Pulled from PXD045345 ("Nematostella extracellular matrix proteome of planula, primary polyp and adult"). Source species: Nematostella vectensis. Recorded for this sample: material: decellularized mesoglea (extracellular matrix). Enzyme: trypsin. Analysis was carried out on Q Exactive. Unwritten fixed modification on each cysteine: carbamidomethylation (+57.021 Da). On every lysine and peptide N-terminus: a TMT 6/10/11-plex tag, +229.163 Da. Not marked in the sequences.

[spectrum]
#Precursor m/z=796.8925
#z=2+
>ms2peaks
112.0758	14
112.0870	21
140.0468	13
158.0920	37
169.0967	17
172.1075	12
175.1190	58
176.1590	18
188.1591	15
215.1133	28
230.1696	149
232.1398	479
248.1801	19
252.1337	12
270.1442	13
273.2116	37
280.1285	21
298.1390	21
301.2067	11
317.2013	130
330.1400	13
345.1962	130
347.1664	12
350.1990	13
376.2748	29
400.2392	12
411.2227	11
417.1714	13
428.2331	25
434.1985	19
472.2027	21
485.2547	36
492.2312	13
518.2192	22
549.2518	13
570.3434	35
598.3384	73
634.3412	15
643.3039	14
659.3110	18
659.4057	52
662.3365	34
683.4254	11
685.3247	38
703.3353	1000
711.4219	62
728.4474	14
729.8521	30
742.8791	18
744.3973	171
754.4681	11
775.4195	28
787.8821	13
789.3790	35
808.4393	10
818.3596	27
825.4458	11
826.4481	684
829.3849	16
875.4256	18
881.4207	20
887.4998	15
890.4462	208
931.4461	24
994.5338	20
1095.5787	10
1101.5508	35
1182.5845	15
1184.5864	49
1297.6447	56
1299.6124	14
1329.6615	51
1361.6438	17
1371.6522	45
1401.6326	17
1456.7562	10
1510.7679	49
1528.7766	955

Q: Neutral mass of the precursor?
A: The calculation (m/z − 1.00728) × 2 returns 1591.770 Da.

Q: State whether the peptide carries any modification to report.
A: Modified: yes (oxidation on M2).

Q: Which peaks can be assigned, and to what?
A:
175.1190  y1 +R
232.1398  y2 +G
347.1664  y3 +D
434.1985  y4 +S
703.3353  y7 +PAT
818.3596  y8 +D
931.4461  y9 +L
1101.5508  y11 +GL
345.1962  b1 +D
492.2312  b2 +M(+15.99)
549.2518  b3 +G
662.3365  b4 +L
775.4195  b5 +L
890.4462  b6 +D
1361.6438  b11
158.0920  y1-NH3
215.1133  y2-NH3
330.1400  y3-NH3
417.1714  y4-NH3
518.2192  y5-NH3
685.3247  y7-H2O
1184.5864  y12-CH4SO
428.2331  b2-CH4SO
485.2547  b3-CH4SO
598.3384  b4-CH4SO
711.4219  b5-CH4SO
826.4481  b6-CH4SO
994.5338  b8-CH4SO
1095.5787  b9-CH4SO
1297.6447  b11-CH4SO
317.2013  a1
634.3412  a4
787.8821  precursor-H2O++
169.0967  internal PA
252.1337  internal PAT-H2O
270.1442  internal PAT
472.2027  internal PATSD
112.0870  immonium R-NH3
230.1696  tag ion

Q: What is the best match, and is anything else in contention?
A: DM(+15.99)GLLDPATSDGR (confidence 99%)

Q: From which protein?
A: Glycerol-3-phosphate dehydrogenase (NEMVEDRAFT_v1g246617, A7SPN7), residues 284 to 296.

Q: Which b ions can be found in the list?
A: b1, b2, b3, b4, b5, b6 and b11.

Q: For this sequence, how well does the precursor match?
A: m/z (calc) = 796.8930; error = -0.6 ppm.

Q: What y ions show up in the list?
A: y1, y2, y3, y4, y7, y8, y9 and y11.